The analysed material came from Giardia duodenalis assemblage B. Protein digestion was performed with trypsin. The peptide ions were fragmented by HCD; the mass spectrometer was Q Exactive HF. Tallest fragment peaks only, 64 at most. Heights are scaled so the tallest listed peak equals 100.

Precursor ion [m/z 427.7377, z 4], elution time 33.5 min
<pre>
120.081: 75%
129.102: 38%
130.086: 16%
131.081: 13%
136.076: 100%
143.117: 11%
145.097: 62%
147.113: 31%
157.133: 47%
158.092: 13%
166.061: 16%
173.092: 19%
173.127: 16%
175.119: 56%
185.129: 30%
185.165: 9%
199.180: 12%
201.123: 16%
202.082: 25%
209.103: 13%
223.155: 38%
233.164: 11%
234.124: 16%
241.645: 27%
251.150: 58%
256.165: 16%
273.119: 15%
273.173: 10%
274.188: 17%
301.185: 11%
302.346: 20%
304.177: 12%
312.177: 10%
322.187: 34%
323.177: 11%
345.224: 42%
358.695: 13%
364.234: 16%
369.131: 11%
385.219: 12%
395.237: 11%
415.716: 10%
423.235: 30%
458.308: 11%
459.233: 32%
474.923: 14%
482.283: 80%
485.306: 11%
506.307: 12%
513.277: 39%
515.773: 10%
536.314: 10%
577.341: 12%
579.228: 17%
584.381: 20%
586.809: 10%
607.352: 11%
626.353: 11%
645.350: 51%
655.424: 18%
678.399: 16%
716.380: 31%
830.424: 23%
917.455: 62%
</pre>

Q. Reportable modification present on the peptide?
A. No.

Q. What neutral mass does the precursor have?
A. 1706.922 Da, found by subtracting 1.00728 from the m/z and multiplying the difference by 4.

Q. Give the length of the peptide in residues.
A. The peptide has 16 residues.

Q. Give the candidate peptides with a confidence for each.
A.
- TALHIAAISNAYHAVR 0.99

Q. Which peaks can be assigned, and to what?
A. 136.076 imm(Y); 145.097 a2; 157.133 int AL-CO; 158.092 y1-NH3; 173.092 b2; 173.127 int IS-CO; 175.119 y1; 185.129 int AL; 201.123 int IS; 202.082 int SN; 209.103 int HA; 223.155 int LH-CO; 241.645 y4++; 251.150 int LH; 256.165 int IAA; 273.119 int SNA; 274.188 y2; 304.177 b6++; 322.187 int ALH; 323.177 y5++; 345.224 y3; 358.695 y6++; 364.234 int LHI; 395.237 a4; 415.716 y7++; 423.235 b4; 459.233 y8++; 474.923 y13+++; 482.283 y4; 515.773 y9++; 536.314 b5; 586.809 y11++; 607.352 b6; 645.350 y5; 678.399 b7; 716.380 y6; 830.424 y7; 917.455 y8
Likely co-fragmented peptide: RIDQIAVALGPK, 3+, precursor 427.59. Ions: 147.113 y1; 301.185 y3; 385.219 b3; 485.306 y5; 513.277 b4